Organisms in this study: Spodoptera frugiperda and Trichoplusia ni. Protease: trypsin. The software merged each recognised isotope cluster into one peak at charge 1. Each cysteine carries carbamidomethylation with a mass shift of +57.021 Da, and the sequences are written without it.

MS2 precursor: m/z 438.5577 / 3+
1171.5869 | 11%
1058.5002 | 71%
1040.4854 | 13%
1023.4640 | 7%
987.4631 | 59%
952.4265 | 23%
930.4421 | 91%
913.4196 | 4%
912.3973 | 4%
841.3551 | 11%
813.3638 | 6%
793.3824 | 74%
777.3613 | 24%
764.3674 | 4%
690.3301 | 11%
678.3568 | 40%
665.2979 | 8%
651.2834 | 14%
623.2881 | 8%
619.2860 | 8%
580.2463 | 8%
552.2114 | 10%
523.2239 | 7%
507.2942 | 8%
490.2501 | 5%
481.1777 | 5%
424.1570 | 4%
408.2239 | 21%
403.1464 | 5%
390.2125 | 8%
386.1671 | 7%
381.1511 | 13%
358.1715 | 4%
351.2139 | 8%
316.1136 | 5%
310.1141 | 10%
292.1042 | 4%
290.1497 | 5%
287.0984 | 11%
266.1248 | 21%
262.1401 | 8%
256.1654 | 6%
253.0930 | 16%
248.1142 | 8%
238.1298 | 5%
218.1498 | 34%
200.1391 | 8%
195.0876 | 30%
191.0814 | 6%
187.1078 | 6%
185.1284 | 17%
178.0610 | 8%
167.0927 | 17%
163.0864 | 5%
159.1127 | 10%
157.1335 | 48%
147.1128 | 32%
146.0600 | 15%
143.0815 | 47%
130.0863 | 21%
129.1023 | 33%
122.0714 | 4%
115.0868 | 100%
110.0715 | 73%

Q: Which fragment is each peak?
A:
115.0868 → a2
930.4421 → y8
793.3824 → y7
110.0715 → Imm-H
1058.5002 → y10
987.4631 → y9
157.1335 → AI-CO internal
143.0815 → b2
678.3568 → y6
218.1498 → y2
129.1023 → y1-H2O
147.1128 → y1
195.0876 → GH internal
130.0863 → y1-NH3
408.2239 → y3
266.1248 → AGH internal
167.0927 → GH-CO internal
185.1284 → AI internal
253.0930 → HD internal
381.1511 → AGHD internal
1040.4854 → y10-H2O
1171.5869 → y11
287.0984 → DGN internal
310.1141 → GHD internal
200.1391 → y2-H2O
507.2942 → y4
390.2125 → y3-H2O
386.1671 → DGNV internal
256.1654 → b3
290.1497 → VW(+3.99) internal
424.1570 → HDGN internal
913.4196 → y8-NH3

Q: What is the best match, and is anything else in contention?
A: AAIAGHDGNVW(+3.99)AK
Conf.: 90%
Also possible: -

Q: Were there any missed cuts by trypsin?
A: Count: 0.